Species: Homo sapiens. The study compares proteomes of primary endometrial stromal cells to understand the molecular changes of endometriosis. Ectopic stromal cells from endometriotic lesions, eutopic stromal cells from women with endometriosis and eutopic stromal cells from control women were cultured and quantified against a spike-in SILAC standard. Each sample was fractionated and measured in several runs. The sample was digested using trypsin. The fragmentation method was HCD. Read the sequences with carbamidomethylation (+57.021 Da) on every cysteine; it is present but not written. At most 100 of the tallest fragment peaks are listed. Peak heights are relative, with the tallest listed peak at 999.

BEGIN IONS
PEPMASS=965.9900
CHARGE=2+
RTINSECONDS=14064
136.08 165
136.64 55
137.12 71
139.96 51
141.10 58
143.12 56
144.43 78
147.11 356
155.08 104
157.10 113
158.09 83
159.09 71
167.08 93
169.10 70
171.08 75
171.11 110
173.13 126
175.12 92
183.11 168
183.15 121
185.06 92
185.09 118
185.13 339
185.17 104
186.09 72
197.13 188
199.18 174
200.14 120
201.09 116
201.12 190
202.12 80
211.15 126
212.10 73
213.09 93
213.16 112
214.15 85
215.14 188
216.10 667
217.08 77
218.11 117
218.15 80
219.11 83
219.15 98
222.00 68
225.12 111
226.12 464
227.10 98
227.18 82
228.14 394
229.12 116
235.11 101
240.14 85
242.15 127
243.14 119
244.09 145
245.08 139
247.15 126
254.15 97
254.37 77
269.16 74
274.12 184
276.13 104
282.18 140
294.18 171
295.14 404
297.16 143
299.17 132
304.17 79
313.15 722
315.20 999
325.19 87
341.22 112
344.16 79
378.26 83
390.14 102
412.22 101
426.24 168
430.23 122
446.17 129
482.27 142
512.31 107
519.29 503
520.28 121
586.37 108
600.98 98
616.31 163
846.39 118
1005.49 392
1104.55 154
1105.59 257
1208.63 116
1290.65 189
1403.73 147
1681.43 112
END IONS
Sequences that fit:
- TNPSQLN[Deamidated]AVEFLWDPAK, 0.85
- TNPSQLNAVEFLWDPAK via the M+1 peak, 0.05
Modified residues: deamidation on N7 | Calculated monoisotopic mass: 1929.9472 Da | Precursor mass error: +9.4 ppm | Share of listed intensity explained: 34% | Source protein: Upstream-binding protein 1 (UBP1, Q9NZI7) | Protein positions: 162-178 | Order not fixed by the main ion series: T1-N2, S4-Q5, N7-A8, E10-L12
Assigned peaks (top candidate): 147.11 = y1+ +K | 218.15 = y2+ +A | 315.20 = y3+ +P | 430.23 = y4+ +D | 616.31 = y5+ +W | 1005.49 = y8+ +EFL | 1104.55 = y9+ +V | 1290.65 = y11+ +N[Deamidated]A | 1403.73 = y12+ +L | 216.10 = b2+ +TN | 313.15 = b3+ +P | 200.14 = y2-H2O+ | 201.12 = y2-NH3+ | 412.22 = y4-H2O+ | 295.14 = b3-H2O+ | 426.24 = int(PSQL) | 159.09 = immonium W